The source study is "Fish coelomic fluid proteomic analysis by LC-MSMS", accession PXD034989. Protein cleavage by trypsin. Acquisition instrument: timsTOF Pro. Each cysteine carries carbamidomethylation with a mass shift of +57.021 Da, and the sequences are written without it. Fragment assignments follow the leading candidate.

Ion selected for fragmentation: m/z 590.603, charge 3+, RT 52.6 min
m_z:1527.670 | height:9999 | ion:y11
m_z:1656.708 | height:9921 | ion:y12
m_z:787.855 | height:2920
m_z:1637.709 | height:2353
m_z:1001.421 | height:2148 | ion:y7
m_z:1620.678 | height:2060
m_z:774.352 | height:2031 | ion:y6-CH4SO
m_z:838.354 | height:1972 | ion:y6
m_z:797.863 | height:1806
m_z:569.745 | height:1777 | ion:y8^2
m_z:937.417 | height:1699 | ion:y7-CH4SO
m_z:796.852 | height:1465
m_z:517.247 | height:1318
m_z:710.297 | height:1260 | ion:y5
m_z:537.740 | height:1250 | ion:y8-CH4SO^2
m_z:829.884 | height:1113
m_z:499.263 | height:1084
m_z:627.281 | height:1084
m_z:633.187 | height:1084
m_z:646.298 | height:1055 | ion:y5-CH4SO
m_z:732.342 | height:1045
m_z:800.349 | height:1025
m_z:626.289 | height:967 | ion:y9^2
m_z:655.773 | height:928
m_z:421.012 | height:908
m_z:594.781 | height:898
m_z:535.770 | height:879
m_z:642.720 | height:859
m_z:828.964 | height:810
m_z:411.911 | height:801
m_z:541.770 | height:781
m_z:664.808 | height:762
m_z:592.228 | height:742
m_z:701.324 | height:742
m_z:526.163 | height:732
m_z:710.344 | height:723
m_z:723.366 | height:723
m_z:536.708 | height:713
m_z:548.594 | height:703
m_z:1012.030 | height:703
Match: IEFELHYQEMM[Oxidation]QR
Confidence: 50%
Not ruled out: IEFELHYQEM[Oxidation]MQR, 45%
Localization is not certain.
Neutral mass: 1768.787 Da